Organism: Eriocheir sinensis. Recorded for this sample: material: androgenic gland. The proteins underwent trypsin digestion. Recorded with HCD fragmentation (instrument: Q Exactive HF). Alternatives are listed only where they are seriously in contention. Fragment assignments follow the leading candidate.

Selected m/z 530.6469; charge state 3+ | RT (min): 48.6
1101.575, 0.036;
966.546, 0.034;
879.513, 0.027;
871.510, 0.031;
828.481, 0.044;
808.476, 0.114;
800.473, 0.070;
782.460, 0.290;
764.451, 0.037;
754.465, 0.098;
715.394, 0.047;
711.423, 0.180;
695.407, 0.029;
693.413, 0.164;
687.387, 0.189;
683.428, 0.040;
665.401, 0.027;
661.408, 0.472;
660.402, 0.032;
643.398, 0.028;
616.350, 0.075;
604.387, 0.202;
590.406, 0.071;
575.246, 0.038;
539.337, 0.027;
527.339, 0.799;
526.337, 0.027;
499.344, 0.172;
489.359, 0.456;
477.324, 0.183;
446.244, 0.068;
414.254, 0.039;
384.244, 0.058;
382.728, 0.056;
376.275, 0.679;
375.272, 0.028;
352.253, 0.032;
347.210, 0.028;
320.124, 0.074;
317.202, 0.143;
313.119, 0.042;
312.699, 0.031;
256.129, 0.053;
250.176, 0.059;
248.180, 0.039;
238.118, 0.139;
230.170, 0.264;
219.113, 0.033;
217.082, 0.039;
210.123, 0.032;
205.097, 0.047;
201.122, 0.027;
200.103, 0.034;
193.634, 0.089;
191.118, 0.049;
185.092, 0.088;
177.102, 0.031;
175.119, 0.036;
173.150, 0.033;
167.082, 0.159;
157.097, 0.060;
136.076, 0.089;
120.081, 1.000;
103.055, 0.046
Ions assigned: 376.28 y1 | 489.36 y2 | 604.39 y3 | 661.41 y4 | 808.48 y5 | 879.51 y6 | 966.55 y7 | 317.20 b1 | 414.25 b2 | 527.34 b3 | 711.42 b5 | 782.46 b6 | 1101.58 b9 | 643.40 y4-18 | 693.41 b5-18 | 764.45 b6-18 | 499.34 a3 | 683.43 a5 | 754.47 a6 | 157.10 internal-PS-28 | 167.08 internal-PS-18 | 177.10 internal-FG-28 | 185.09 internal-PS | 191.12 internal-AF-28 | 205.10 internal-FG | 219.11 internal-AF | 238.12 internal-PSA-18 | 256.13 internal-PSA | 320.12 internal-FGD | 575.25 internal-PSAFGD | 120.08 immonium F | 230.17 tag ion
Putative peptide: (+229.16)-SPIPSAFGDLK(+229.16), 99%
Chemical formula: C68[13C]8H122N14[15N]2O20; Calculated monoisotopic mass: 1588.9230 Da; Explained intensity: 78%; Bonds covered: 10 of 10; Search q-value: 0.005; Protein: Hemocyanin subunit 1 (A0A8K1X2Y2); Position in protein: 23-33; Precursor neutral mass: 1588.919 Da; Peptide ends: one end was not made by the enzyme; Residues the ladder does not order: none